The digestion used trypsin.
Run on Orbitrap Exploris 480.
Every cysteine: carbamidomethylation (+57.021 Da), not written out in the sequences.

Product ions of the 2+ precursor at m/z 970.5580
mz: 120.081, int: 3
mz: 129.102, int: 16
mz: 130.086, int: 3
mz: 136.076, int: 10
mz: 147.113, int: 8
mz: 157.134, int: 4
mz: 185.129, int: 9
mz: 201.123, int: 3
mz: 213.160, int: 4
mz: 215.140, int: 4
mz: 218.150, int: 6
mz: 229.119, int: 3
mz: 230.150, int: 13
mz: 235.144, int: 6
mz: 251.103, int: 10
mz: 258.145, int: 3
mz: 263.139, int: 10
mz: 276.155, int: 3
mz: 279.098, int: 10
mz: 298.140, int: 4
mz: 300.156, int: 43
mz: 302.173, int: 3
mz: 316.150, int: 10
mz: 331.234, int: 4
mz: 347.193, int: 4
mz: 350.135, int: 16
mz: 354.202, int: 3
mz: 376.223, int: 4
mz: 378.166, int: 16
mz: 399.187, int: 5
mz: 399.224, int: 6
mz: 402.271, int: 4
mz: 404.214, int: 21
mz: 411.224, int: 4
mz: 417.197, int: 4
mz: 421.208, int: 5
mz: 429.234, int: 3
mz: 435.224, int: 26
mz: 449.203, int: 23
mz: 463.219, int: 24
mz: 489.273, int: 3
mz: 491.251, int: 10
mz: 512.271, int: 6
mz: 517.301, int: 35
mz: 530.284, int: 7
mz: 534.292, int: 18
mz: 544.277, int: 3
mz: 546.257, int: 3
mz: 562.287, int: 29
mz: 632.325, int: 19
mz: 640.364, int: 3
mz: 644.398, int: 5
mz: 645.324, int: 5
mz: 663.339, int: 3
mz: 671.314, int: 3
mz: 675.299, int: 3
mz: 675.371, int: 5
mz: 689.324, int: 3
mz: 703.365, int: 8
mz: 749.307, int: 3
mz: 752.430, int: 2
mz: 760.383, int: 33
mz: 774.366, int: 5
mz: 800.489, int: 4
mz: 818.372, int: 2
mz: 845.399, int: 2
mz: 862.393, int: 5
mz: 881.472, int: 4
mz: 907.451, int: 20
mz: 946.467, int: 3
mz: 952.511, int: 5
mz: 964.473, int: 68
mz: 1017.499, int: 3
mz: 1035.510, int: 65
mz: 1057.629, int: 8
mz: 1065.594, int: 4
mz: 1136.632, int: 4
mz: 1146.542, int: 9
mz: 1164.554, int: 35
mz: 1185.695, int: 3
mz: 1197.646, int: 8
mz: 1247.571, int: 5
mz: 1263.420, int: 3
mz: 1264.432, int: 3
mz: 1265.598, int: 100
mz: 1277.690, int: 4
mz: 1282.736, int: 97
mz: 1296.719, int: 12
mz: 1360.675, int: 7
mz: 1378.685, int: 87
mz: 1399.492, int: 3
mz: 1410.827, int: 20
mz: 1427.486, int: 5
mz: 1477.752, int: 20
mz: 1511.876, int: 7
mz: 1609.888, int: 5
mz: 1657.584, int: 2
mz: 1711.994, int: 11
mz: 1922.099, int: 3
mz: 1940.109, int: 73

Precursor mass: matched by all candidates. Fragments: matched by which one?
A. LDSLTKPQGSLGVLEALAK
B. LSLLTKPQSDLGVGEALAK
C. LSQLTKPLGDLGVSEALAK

Candidate A, LDSLTKPQGSLGVLEALAK. A count of matched b and y ions gives 19 for A, 7 for B and 7 for C.

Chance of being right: 99%
Peaks accounted for:
| m/z | ion |
|---|---|
| 129.102 | y1-H2O |
| 130.086 | y1-NH3 |
| 147.113 | y1 |
| 201.123 | a2 |
| 218.150 | y2 |
| 229.119 | b2 |
| 298.140 | b3-H2O |
| 316.150 | b3 |
| 331.234 | y3 |
| 402.271 | y4 |
| 411.224 | b4-H2O |
| 429.234 | b4 |
| 512.271 | b5-H2O |
| 530.284 | b5 |
| 640.364 | b6-H2O |
| 644.398 | y6 |
| 800.489 | y8 |
| 1057.629 | y11 |
| 1185.695 | y12 |
| 1197.646 | b12 |
| 1282.736 | y13 |
| 1296.719 | b13 |
| 1410.827 | y14 |
| 1511.876 | y15 |
| 1609.888 | b16 |
| 1711.994 | y17 |
| 1940.109 | parent |